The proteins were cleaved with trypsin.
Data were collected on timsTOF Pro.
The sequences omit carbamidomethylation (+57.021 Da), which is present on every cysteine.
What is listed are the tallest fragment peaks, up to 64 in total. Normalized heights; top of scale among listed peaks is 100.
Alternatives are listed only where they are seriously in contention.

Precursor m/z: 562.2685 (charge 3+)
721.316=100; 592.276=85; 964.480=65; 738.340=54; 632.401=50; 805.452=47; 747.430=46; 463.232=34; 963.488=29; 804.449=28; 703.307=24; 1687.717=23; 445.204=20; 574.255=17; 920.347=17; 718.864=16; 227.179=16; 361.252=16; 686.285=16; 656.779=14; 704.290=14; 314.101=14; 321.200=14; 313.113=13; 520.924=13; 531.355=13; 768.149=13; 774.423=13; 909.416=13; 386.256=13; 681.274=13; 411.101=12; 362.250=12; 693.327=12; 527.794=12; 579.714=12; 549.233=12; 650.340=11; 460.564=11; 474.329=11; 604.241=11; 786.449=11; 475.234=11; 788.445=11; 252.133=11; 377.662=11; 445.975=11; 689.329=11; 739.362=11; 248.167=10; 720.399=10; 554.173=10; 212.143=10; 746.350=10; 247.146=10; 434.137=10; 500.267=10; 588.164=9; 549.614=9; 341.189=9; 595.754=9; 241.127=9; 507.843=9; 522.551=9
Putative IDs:
1. KGYNEECGDTGILTK - 0.99
Mods: only the fixed ones
Calculated mass: 1683.7774 Da
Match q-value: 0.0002
Precursor neutral mass: 1683.784 Da
Explained peaks: 434.137 = int CGDT, 463.232 = b4, 474.329 = y4, 531.355 = y5, 592.276 = b5, 632.401 = y6, 693.327 = a6, 703.307 = b6-H2O, 704.290 = b6-NH3, 721.316 = b6, 747.430 = y7, 804.449 = y8, 964.480 = y9